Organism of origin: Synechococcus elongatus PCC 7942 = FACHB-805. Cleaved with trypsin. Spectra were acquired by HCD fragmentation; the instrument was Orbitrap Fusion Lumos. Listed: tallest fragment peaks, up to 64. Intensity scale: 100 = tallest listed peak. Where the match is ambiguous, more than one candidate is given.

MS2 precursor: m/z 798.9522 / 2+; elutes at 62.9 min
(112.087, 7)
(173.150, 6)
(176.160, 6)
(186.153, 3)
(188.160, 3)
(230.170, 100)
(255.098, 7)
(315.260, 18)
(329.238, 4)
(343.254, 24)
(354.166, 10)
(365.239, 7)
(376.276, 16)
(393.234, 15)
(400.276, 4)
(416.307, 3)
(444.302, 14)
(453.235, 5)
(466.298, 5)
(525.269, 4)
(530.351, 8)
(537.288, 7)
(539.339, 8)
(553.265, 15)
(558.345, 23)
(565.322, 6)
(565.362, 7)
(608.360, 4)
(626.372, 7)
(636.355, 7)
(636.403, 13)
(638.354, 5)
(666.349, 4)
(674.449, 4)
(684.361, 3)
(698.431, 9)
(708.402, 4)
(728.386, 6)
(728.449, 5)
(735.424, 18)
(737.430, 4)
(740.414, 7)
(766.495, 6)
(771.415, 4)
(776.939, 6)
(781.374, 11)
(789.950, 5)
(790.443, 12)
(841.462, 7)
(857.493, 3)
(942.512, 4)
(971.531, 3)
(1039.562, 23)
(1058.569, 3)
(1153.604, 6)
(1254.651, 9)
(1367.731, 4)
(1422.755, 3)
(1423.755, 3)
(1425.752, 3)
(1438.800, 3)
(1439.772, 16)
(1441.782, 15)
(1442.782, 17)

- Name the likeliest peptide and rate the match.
  [+229.1629]-LTNPTTNSYK[+229.1629] (0.99)

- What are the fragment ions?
  y1 (376.276); y2 (539.339); y3 (626.372); y4 (740.414); y5 (841.462); y6 (942.512); y7 (1039.562); y8 (1153.604); y9 (1254.651); b1 (343.254); b2 (444.302); b3 (558.345); b6 (857.493); b7 (971.531); b8 (1058.569); y3-H2O (608.360); a1 (315.260); a2 (416.307); a3 (530.351); precursor-H2O^2 (789.950); precursor-NH3^2 (790.443); intact tag (230.170)

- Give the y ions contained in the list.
  y1, y2, y3, y4, y5, y6, y7, y8 and y9.

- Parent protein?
  Glutamine synthetase (Synpcc7942_2156, Q31L83), residues 314 to 323 (not unique: other genes encoding it, 2).

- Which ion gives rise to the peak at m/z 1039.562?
  The peak at m/z 1039.562 belongs to y7, i.e. the last 7 residues (PTTNSYK), charge 1+.

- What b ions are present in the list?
  b1, b2, b3, b6, b7 and b8.